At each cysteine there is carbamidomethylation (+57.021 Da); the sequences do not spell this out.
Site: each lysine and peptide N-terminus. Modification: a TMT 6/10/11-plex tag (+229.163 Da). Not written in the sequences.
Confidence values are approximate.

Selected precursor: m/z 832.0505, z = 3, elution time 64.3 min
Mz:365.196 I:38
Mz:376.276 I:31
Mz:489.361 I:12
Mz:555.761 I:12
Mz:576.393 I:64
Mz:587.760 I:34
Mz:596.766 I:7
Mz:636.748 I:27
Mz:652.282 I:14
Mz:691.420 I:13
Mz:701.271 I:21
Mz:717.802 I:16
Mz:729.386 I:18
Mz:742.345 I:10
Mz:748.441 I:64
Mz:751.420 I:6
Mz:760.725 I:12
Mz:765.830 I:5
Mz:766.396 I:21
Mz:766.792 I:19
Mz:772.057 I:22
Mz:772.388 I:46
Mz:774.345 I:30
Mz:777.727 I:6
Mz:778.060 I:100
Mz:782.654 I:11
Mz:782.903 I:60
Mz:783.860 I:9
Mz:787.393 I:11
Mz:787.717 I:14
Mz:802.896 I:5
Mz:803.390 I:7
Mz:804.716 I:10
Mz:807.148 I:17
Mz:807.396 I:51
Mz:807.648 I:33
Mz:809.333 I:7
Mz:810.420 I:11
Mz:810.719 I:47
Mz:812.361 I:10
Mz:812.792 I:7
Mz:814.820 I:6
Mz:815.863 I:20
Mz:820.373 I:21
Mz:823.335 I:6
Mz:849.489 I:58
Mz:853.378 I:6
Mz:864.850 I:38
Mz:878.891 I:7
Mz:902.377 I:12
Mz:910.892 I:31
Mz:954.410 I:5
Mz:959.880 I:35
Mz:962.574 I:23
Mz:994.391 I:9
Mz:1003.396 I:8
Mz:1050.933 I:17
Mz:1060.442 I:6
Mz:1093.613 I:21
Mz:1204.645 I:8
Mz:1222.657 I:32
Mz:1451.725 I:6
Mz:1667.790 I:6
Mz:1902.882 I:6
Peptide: NRNDM(ox)S(ph)NDEMLTGDSIK, probability 99%
Molecular formula: C91[13C]8H167N26[15N]2O40PS2 | Calculated mass: 2493.1282 Da | Backbone bonds with an ion: 11 of 16 | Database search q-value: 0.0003 | Protein: WD repeat-containing protein, putative (PF3D7_1228800, Q8I5D0) | Taxon: Plasmodium falciparum | Precursor neutral mass: 2493.130 Da | Residues whose order the peaks leave open: N1-D4, M5-S6, N7-D8
Fragment assignments: 376.276 (y1); 489.361 (y2); 576.393 (y3); 691.420 (y4); 748.441 (y5); 849.489 (y6); 962.574 (y7); 1093.613 (y8); 1222.657 (y9); 1451.725 (y11); 729.386 (b4); 365.196 (b4++); 636.748 (b8++); 701.271 (b9++); 766.792 (b10++); 823.335 (b11++); 959.880 (b14++); 1003.396 (b15++); 1204.645 (y9-H2O); 1667.790 (y13-H3PO4); 587.760 (b8-H3PO4++); 652.282 (b9-H3PO4++); 717.802 (b10-H3PO4++); 774.345 (b11-H3PO4++); 814.820 (b11-NH3++); 864.850 (b12-H2O++); 853.378 (b13-H3PO4++); 910.892 (b14-H3PO4++); 954.410 (b15-H3PO4++); 994.391 (b15-H2O++); 1050.933 (b16-H2O++); 810.719 (p-CH4SO+++)

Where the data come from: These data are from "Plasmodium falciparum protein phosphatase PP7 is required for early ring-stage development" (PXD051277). The sample analysed here came from Plasmodium falciparum 3D7. Sample conditions: strain: 3D7 DiCre PP7-HA:loxP; material: schizonts (saponin-lysed parasite pellet); medium: RPMI 1640 with Albumax II in human erythrocytes; extract: SMOAC phosphopeptide enrichment, basic reversed-phase fractionation; tmt channels: vehicle (DMSO) vs rapamycin-induced PP7 disruption, 5 each; fraction: fraction 4. Digestion protease: trypsin. Precursors were fragmented using CID; instrument: Orbitrap Eclipse.